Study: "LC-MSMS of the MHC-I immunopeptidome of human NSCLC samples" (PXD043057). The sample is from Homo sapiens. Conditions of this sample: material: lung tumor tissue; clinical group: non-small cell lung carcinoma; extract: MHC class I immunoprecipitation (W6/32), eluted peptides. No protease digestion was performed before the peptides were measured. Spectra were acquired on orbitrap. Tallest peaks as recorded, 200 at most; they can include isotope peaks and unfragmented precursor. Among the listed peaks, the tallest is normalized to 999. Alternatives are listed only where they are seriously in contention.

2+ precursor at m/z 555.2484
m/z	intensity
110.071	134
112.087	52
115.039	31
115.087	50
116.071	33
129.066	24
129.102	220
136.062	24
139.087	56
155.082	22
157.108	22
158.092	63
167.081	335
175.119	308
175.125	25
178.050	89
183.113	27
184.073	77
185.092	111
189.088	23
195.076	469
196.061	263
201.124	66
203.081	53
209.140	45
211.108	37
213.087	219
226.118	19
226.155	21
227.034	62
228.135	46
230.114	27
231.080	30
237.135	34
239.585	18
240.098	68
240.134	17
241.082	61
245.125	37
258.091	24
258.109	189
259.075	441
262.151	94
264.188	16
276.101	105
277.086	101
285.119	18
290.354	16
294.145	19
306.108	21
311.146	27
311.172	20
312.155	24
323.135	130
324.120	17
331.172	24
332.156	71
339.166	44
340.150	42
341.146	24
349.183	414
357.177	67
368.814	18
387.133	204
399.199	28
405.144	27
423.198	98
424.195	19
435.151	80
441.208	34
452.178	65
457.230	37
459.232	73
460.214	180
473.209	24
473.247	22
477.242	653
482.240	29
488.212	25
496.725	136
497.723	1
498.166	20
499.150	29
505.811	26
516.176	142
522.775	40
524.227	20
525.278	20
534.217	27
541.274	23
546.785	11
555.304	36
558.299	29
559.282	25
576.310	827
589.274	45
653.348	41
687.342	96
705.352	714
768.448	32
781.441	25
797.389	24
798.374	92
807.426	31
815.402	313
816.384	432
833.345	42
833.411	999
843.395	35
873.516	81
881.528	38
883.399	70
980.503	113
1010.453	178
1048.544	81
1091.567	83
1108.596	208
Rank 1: EM[+15.9949]QEVQSSR - 99%
Precursor mass error: +0.3 ppm; Matched intensity: 59%; Bonds covered: 7 of 8; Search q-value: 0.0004; Neutral mass: 1108.482 Da; Stretches of unproven order: E1-M2
Peak identities: Imm-R-17 = 112.087, y1-18 = 157.108, y1-17 = 158.092, y1 = 175.119, b2-64 = 213.087, int. VQ = 228.135, int. QE-28 = 230.114, int. QE-18 = 240.098, y2-17 = 245.125, int. QE = 258.109, b2-18 = 259.075, y2 = 262.151, int. M[+15.9949]Q = 276.101, b2 = 277.086, y3-18 = 331.172, y3-17 = 332.156, int. QEV-18 = 339.166, b3-64 = 341.146, y3 = 349.183, int. QEV = 357.177, b3-18 = 387.133, b3 = 405.144, y4-18 = 459.232, y4-17 = 460.214, y4 = 477.242, b4-18 = 516.176, y5-18 = 558.299, y5-17 = 559.282, y5 = 576.310, y6-18 = 687.342, y6 = 705.352, y7-18 = 815.402, y7-17 = 816.384, y7 = 833.411